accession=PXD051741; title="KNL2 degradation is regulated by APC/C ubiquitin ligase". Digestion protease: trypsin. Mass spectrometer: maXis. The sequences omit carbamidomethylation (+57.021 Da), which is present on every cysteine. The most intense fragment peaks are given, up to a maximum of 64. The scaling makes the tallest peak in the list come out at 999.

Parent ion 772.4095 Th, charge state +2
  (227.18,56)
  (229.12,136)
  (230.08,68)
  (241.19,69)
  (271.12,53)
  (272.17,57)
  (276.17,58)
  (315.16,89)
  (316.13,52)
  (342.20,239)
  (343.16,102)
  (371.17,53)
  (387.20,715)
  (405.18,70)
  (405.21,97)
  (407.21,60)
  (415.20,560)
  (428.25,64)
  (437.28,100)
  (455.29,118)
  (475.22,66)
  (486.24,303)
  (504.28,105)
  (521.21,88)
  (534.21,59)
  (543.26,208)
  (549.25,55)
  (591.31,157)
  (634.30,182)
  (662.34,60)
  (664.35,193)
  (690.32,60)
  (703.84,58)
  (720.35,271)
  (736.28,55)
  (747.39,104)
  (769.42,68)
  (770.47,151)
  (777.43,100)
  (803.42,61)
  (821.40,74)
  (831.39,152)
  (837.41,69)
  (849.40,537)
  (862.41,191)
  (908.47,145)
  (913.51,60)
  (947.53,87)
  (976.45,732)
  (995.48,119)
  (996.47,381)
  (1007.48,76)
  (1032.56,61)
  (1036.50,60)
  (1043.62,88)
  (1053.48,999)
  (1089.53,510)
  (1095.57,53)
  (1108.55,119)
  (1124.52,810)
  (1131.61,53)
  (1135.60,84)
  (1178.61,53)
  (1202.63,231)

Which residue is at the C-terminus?
Arginine, R.

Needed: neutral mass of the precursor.
The expression (m/z − 1.00728) × 2 evaluates to 1542.804 Da.

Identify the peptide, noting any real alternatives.
EVILLNDLIDCAR (confidence 0.99)

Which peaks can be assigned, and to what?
{"b2": 229.12, "b3": 342.20, "internal-LND": 343.16, "b4-H2O": 437.28, "b4": 455.29, "y4": 521.21, "y5": 634.30, "y7": 862.41, "y8": 976.45, "y9": 1089.53, "y10": 1202.63}

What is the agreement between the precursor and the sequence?
A theoretical m/z of 772.4111 puts the error at -2.0 ppm.

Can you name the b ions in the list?
b2, b3 and b4.